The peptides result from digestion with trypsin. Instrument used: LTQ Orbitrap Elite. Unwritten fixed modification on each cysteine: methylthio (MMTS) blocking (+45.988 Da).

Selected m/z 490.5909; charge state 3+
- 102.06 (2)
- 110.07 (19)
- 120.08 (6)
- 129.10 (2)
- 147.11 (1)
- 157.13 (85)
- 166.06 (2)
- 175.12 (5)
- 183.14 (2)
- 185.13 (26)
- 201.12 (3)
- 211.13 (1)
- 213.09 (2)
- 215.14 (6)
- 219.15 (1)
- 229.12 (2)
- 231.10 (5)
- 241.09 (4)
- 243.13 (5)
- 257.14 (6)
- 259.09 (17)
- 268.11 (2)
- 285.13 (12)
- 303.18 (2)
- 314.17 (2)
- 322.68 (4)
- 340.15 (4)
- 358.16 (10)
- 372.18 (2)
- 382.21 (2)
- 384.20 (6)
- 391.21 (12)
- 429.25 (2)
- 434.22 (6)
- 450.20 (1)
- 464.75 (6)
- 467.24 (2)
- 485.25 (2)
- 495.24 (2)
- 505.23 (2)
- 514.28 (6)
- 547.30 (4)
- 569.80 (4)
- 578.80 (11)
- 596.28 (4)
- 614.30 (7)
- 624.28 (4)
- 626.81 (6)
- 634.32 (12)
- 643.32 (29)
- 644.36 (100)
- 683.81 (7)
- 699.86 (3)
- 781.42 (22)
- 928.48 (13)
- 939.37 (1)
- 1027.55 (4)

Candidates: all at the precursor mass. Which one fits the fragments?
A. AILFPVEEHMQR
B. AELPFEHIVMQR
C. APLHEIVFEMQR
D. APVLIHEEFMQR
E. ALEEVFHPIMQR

Answer: E

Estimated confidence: very strong, 99%
Fragment annotation: y(1) +R at 175.12, y(2) +Q at 303.18, y(3) +M at 434.22, y(4) +I at 547.30, y(5) +P at 644.36, y(5)²⁺ at 322.68, y(6) +H at 781.42, y(6)²⁺ at 391.21, y(7) +F at 928.48, y(7)²⁺ at 464.75, y(8) +V at 1027.55, y(8)²⁺ at 514.28, y(9)²⁺ +E at 578.80, y(10)²⁺ +E at 643.32, y(11)²⁺ +L at 699.86, b(2) +AL at 185.13, b(3) +E at 314.17, y(9)-H2O²⁺ at 569.80, y(10)-H2O²⁺ at 634.32, a(2) at 157.13, int EV-CO at 201.12, int EV at 229.12, int EE-CO at 231.10, int LE at 243.13, int FH-CO at 257.14, int EE at 259.09, int FH at 285.13, int EEV-H2O at 340.15, int EEV at 358.16, int LEE at 372.18, int VFH at 384.20, int EEVF at 505.23, imm. E at 102.06, imm. H at 110.07, imm. F at 120.08